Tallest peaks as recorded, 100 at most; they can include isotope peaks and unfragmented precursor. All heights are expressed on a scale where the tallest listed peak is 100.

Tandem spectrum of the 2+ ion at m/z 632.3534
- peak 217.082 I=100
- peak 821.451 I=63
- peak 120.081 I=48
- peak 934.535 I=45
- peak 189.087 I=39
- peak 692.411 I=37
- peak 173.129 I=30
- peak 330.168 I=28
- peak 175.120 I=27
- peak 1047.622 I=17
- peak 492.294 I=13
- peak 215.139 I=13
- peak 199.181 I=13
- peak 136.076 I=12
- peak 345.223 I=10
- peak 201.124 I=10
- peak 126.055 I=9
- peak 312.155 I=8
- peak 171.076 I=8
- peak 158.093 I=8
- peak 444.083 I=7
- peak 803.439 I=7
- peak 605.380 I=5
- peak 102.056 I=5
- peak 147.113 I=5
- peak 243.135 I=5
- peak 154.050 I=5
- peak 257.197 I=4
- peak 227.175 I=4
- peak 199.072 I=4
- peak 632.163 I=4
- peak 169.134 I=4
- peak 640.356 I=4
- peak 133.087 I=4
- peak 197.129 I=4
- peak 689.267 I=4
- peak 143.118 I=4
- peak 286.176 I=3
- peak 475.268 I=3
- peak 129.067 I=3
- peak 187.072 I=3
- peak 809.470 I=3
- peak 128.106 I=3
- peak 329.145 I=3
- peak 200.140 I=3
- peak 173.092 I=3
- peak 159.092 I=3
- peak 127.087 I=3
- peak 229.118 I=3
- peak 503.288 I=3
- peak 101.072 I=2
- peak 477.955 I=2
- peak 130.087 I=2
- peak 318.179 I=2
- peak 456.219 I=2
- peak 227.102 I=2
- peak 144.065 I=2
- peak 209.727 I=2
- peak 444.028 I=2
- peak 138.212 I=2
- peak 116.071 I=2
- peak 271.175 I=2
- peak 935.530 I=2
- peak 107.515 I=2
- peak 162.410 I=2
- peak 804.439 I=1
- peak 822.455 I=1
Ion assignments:
217.082  b2
821.451  y7
120.081  imm(F)
934.535  y8
189.087  a2
692.411  y6
173.129  internal SI-CO
330.168  b3
175.120  y1
1047.622  y9
492.294  y4
215.139  internal EL-CO
199.181  internal LL-CO
345.223  y3
201.124  internal SI
312.155  b3-H2O
158.093  y1-NH3
803.439  y7-H2O
605.380  y5
102.056  imm(E)
243.135  internal EL
227.175  internal LL
199.072  b2-H2O
475.268  y4-NH3
271.175  y2-NH3
935.530  y8 M+1
804.439  y7-H2O M+1
822.455  y7 M+1
Best match: SELLESIFGLR (85%) or SELLESLFGIR (10%)
Cleavages seen: 8 of 10 | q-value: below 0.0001 | Stretches of unproven order: S1-E2, G9-L10

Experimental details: Sample conditions: material: cell pellet. Proteins were proteolysed with trypsin. Data were collected on Q Exactive.